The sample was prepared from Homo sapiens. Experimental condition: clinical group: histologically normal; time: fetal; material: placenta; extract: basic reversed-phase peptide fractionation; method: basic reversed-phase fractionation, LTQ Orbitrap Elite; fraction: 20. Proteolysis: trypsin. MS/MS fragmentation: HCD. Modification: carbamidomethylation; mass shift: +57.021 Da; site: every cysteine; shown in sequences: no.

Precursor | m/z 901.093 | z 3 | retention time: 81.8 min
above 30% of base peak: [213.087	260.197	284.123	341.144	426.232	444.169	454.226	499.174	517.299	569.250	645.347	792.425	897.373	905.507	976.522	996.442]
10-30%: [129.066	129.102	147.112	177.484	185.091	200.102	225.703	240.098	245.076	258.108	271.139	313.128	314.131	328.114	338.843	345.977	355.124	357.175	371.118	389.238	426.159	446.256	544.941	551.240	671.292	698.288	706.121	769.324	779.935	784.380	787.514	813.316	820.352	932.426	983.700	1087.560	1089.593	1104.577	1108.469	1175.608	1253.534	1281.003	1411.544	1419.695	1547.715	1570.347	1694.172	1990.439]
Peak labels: 147.11 y1 +K, 260.20 y2 +L, 389.24 y3 +E, 446.26 y4 +G, 517.30 y5 +A, 645.35 y6 +Q, 792.43 y7 +F, 905.51 y8 +L, 371.12 b3 +[+43.0058]-DPD, 499.17 b5 +AG, 129.10 y1-H2O, 1087.56 y10-NH3, 240.10 AGE-H2O internal, 258.11 AGE internal, 271.14 AQA internal, 284.12 PDA internal, 341.14 PDAG internal, 357.18 QVE internal, 444.17 DEAQ internal, 454.23 PDAGI internal
Best hit: [+43.0058]-DPDAGIDEAQVEQDAQALFQAGELK [highly likely]
PTMs: carbamylation on the N-terminus
Formula: C114H177N31O45
Calculated monoisotopic mass: 2700.2515 Da
Explained intensity: 42%
Cleavages seen: 10 of 24
Protein: Annexin A5 (ANXA5, P08758)
Location: 162-186